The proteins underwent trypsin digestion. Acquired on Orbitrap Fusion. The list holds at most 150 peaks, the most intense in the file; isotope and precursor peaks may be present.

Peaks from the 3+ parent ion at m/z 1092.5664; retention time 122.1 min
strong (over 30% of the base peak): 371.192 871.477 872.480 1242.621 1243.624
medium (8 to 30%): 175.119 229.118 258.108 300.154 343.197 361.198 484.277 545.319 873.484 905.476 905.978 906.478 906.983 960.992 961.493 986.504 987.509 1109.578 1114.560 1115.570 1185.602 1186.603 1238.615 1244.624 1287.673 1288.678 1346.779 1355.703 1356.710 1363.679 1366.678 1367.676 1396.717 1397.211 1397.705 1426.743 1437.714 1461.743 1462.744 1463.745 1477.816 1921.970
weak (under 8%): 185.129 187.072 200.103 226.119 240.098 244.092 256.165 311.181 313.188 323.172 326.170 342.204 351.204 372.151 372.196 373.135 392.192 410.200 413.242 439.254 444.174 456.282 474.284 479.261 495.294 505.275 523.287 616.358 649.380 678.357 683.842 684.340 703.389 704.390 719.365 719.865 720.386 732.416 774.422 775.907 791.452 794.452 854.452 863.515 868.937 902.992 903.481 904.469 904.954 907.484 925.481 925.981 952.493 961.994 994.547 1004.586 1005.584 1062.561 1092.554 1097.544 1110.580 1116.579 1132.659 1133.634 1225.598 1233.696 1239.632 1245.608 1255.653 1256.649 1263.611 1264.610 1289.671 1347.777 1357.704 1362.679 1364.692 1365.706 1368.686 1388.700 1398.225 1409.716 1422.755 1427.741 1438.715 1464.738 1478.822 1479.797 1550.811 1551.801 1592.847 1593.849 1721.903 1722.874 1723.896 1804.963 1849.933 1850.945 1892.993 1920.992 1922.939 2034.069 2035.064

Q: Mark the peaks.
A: 175.119 is y1, 361.198 is y2, 474.284 is y3, 545.319 is y4, 616.358 is y5, 703.389 is y6, 774.422 is y7, 871.477 is y8, 986.504 is y9, 1114.560 is y10, 1185.602 is y11, 1242.621 is y12, 1355.703 is y13, 678.357 is y13 2+, 1426.743 is y14, 1396.717 is y26 2+, 229.118 is b2, 300.154 is b3, 371.192 is b4, 484.277 is b5, 794.452 is b8, 1004.586 is b10, 1132.659 is b11, 1233.696 is b12, 1346.779 is b13, 1477.816 is b14, 1592.847 is b15, 1721.903 is b16, 1849.933 is b17, 925.481 is b17 2+, 1920.992 is b18, 960.992 is b18 2+, 2034.069 is b19, 343.197 is y6-H2O 2+, 854.452 is y8-NH3, 1097.544 is y10-NH3, 1225.598 is y12-NH3, 1409.716 is y14-NH3, 456.282 is a5, 1892.993 is a18, 185.129 is int. AL, 187.072 is int. DA, 200.103 is int. QA, 240.098 is int. EQ-H2O, 244.092 is int. QD, 256.165 is int. AAL, 258.108 is int. EQ, 311.181 is int. PGR, 313.188 is int. QAI, 372.151 is int. GAQD, 373.135 is int. DEQ, 444.174 is int. DEQA, 649.380 is int. PGRPIQ, 372.196 is b4 M+1, 704.390 is y6 M+1, 872.480 is y8 M+1, 873.484 is y8 M+2, 925.981 is b17 2+ M+1, 961.493 is b18 2+ M+1, 961.994 is b18 2+ M+2, 987.509 is y9 M+1, 1005.584 is b10 M+1, 1115.570 is y10 M+1, 1116.579 is y10 M+2, 1186.603 is y11 M+1, 1243.624 is y12 M+1, 1244.624 is y12 M+2, 1347.777 is b13 M+1, 1356.710 is y13 M+1, 1357.704 is y13 M+2, 1397.211 is y26 2+ M+1, 1397.705 is y26 2+ M+2, 1427.741 is y14 M+1, 1478.822 is b14 M+1, 1593.849 is b15 M+1, 1850.945 is b17 M+1, 2035.064 is b19 M+1

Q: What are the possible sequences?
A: LDAALPGRPIQTLMDEQAIGAQDPASAALWR (secure, 99%)